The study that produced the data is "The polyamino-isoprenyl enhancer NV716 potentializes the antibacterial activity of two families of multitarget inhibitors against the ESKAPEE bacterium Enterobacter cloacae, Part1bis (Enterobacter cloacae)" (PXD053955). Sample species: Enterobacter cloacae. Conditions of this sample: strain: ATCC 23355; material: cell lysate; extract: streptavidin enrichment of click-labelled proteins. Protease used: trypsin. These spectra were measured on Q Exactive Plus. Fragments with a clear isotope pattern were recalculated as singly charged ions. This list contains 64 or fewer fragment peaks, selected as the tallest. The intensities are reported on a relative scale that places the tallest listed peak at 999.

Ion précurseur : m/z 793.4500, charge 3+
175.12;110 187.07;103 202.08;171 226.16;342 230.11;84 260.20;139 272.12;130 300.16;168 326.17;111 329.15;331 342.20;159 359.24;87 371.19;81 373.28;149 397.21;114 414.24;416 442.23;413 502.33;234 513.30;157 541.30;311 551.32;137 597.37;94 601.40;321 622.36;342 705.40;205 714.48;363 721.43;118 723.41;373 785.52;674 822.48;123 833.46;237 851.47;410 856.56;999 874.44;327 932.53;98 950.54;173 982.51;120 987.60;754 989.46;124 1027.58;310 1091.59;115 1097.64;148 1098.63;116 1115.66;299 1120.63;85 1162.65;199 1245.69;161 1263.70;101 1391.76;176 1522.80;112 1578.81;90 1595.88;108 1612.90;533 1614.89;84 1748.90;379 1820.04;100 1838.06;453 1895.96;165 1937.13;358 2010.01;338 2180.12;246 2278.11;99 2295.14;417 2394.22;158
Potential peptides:
1. AAEGIVPKPLDATQMAALVELLK (almost certain, 99%)
Mods: none
Elemental formula: C107H184N26O32S
Precursor error: -0.4 ppm
Intensity explained: 65%
Bonds covered: 15 of 22
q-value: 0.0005
Precursor neutral mass: 2377.328 Da
Order taken from the database: A1-E3, P7-K8, P9-A12, L22-K23
Annotated peaks: 187.07 int. EG, 226.16 int. PK, 230.11 int. TQ, 260.20 y2, 272.12 b3, 300.16 int. EGI, 326.17 int. PLD, 329.15 b4, 342.20 int. LVE, 371.19 int. AEGI, 373.28 y3, 397.21 int. PLDA, 414.24 a5, 442.23 b5, 502.33 y4, 513.30 a6, 541.30 b6, 551.32 int. PKPLD, 601.40 y5, 622.36 int. PKPLDA, 714.48 y6, 785.52 y7, 856.56 y8, 987.60 y9, 1097.64 y10-H2O, 1098.63 y10-NH3, 1115.66 y10, 1162.65 b12, 1245.69 b13-H2O, 1263.70 b13, 1391.76 b14, 1522.80 b15, 1595.88 y15-NH3, 1612.90 y15, 1820.04 y17-H2O, 1838.06 y17, 1937.13 y18